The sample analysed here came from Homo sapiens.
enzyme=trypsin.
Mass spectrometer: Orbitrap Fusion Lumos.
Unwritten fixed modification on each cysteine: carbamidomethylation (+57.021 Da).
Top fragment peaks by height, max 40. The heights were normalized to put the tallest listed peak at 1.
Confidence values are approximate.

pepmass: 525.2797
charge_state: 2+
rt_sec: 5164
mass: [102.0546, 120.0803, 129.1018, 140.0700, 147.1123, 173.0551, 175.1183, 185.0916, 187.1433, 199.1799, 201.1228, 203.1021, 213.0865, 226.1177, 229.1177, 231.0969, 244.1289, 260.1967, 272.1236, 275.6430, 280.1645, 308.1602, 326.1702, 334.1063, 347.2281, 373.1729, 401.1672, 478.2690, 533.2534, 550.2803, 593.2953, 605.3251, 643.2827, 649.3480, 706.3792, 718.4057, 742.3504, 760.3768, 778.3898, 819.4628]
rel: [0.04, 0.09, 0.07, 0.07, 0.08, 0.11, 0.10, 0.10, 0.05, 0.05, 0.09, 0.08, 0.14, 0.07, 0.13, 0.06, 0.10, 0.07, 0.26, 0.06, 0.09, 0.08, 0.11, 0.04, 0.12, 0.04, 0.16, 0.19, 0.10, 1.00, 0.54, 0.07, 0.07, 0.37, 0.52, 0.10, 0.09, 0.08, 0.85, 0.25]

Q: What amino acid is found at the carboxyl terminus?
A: Lysine, written K.

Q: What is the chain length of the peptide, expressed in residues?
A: A total of 9 residues.

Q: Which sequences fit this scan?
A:
- ETLLDMSLK, confident

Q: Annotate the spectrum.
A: 147.11 [y1], 260.20 [y2], 347.23 [y3], 478.27 [y4], 593.30 [y5], 706.38 [y6], 819.46 [y7], 231.10 [b2], 129.10 [y1-H2O], 213.09 [b2-H2O], 326.17 [b3-H2O], 102.05 [a1], 203.10 [a2], 334.11 [internal DMS]
Probably co-isolated: DGVEVPFMR (2+), giving 173.06 [b2], 175.12 [y1], 272.12 [b3], 401.17 [b4], 550.28 [y4], 649.35 [y5], 778.39 [y6]